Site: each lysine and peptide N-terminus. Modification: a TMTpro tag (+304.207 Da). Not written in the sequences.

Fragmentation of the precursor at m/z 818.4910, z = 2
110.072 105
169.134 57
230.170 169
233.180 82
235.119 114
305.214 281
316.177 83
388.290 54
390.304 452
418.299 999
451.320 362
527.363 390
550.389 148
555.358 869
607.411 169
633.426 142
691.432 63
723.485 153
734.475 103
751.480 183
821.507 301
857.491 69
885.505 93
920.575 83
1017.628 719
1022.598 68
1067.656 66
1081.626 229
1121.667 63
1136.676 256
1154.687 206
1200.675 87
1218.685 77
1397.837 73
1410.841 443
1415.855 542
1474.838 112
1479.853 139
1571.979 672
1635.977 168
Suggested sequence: IHPVSTM(+15.99)VK
Confidence: confident, 99%
Also possible: -
Modified residues: oxidation on M7; Mass error: -0.0 ppm; Explained intensity: 68%; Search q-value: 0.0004; Source protein: L-lactate dehydrogenase B chain (LDHB, P07195); Position in protein: 271-279; Neutral mass: 1634.967 Da
Assigned peaks: y1 451.320, y2 550.389, y5 885.505, y7 1081.626, y8 1218.685, b1 418.299, b2 555.358, b4 751.480, y3-CH4SO 633.426, y4-CH4SO 734.475, y5-CH4SO 821.507, y6-CH4SO 920.575, y7-CH4SO 1017.628, y8-CH4SO 1154.687, y8-H2O 1200.675, b7-CH4SO 1022.598, b8-CH4SO 1121.667, a1 390.304, a2 527.363, a4 723.485, precursor 1635.977, internal HP 235.119, H immonium 110.072, whole tag 305.214

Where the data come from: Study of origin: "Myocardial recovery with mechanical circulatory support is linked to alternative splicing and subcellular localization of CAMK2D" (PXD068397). In terms of species, the sample is from Homo sapiens. Peptides were generated by digestion with trypsin. Data acquired on Q Exactive HF-X. These are deconvoluted peaks, so an ion of higher charge, the precursor included, can appear at its 1+ m/z.